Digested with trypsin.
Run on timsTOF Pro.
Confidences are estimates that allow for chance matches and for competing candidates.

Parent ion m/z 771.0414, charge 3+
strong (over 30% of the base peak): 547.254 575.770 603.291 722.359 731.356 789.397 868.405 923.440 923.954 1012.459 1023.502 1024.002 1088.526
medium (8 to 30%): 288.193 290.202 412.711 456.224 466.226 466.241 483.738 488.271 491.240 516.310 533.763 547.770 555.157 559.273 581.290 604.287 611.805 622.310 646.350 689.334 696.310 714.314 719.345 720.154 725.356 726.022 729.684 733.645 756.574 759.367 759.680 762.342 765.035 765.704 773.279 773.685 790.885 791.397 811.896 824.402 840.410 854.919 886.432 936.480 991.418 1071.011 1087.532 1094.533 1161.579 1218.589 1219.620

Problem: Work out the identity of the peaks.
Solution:
516.310  y4
789.397  y7 +GSE
936.480  y8 +F
1161.579  y10 +PQ
581.290  y10++
1218.589  y11 +G
722.359  y13++ +PQ
790.885  y14++ +H
854.919  y15++ +Q
923.440  y16++ +H
1023.502  y18++ +SL
1087.532  y19++ +Q
725.356  y19+++
466.241  b4
603.291  b5 +H
731.356  b6 +Q
868.405  b7 +H
547.254  b9++ +PQ
575.770  b10++ +G
1012.459  b18++
714.314  b6-NH3
840.410  a7
765.035  prec-H2O+++
1024.002  y18++ iso1

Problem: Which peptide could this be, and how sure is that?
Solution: HQSLHQHPQGPQFGSEVELR (confident)